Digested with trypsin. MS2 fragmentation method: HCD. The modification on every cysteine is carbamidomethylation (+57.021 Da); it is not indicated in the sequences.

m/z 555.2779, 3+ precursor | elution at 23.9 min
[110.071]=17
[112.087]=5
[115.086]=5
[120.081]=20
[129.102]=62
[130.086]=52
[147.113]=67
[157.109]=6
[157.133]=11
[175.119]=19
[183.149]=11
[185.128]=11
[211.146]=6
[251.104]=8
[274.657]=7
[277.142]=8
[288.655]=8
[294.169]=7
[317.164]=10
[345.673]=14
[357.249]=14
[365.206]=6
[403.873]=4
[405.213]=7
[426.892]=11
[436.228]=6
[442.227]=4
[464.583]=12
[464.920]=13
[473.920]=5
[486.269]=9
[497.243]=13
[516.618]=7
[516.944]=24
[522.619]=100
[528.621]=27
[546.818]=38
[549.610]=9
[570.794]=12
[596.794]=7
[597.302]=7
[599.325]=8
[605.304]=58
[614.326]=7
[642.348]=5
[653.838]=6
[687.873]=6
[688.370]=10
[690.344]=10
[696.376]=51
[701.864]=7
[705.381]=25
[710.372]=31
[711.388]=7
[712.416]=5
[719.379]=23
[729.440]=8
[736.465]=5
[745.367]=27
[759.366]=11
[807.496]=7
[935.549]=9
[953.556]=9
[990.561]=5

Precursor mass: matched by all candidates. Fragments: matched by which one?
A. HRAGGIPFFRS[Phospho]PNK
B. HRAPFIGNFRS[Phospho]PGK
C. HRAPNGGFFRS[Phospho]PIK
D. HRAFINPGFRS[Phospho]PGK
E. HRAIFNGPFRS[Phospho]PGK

Result: C, HRAPNGGFFRS[Phospho]PIK. Counting the matched b and y ions gives 4 for A, 4 for B, 10 for C, 4 for D and 4 for E.

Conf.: near certain, 99%
Assigned peaks:
- 147.113: y1
- 357.249: y3
- 294.169: b2
- 365.206: b3
- 288.655: b5(2+)
- 317.164: b6(2+)
- 690.344: b7
- 345.673: b7(2+)
- 570.794: b10(2+)
- 759.366: b13(2+)
- 129.102: y1-H2O
- 130.086: y1-NH3
- 729.440: y6-H3PO4
- 405.213: y6-H2O(2+)
- 990.561: y9-H3PO4
- 277.142: b2-NH3
- 605.304: b11-H3PO4(2+)
- 653.838: b12-H3PO4(2+)
- 710.372: b13-H3PO4(2+)
- 522.619: prec-H3PO4(3+)
- 549.610: prec-NH3(3+)
- 183.149: int PI-CO
- 211.146: int PI
- 110.071: H immonium
- 112.087: R-NH3 immonium
- 120.081: F immonium